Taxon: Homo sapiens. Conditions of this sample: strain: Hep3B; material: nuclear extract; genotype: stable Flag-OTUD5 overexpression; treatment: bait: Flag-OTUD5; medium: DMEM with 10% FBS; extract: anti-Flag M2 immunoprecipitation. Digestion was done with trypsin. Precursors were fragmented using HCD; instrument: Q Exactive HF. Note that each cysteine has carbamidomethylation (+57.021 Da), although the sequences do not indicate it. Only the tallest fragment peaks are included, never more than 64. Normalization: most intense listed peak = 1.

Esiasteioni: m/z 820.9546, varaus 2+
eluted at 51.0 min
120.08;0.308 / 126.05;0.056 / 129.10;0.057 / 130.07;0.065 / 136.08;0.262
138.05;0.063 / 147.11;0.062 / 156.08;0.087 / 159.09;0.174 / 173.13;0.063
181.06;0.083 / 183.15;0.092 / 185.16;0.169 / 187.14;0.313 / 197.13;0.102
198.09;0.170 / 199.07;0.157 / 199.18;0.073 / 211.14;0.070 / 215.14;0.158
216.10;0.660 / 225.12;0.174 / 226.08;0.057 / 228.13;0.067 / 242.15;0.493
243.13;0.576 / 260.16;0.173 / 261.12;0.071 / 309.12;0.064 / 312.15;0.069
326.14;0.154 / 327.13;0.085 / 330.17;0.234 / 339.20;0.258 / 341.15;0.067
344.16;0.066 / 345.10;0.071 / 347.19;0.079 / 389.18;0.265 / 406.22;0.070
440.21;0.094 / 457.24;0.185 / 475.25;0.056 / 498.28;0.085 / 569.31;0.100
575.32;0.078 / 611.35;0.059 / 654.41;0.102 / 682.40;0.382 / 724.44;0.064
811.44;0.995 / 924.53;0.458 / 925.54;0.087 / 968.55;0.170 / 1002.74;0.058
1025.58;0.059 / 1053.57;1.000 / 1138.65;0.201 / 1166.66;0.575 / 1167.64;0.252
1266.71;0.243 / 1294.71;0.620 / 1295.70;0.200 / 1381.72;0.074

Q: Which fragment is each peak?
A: 260.16 (y2 +QL), 347.19 (y3 +S), 475.25 (y4 +Q), 498.28 (b4), 569.31 (b5 +A), 682.40 (b6 +L), 811.44 (b7 +E), 406.22 (b7^2), 924.53 (b8 +I), 1053.57 (b9 +E), 1166.66 (b10 +L), 1294.71 (b11 +Q), 242.15 (y2-H2O), 243.13 (y2-NH3), 330.17 (y3-NH3), 457.24 (y4-H2O), 575.32 (b10-NH3^2), 654.41 (a6), 1025.58 (a9), 1138.65 (a10), 1266.71 (a11), 198.09 (internal-QS-H2O), 216.10 (internal-QS), 228.13 (internal-VQ), 326.14 (internal-QSQ-H2O), 344.16 (internal-QSQ)

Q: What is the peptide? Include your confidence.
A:
- RNVQALEIELQSQL: very strong, 99%

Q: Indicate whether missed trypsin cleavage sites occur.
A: Number missed: 1, directly after R1.

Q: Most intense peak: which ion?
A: The m/z 1053.57 peak is b9, meaning the first 9 residues (RNVQALEIE), charge 1+.

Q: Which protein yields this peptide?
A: Keratin, type I cytoskeletal 10 (KRT10, P13645), residues 370 to 383.

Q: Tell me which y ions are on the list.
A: y2, y3 and y4.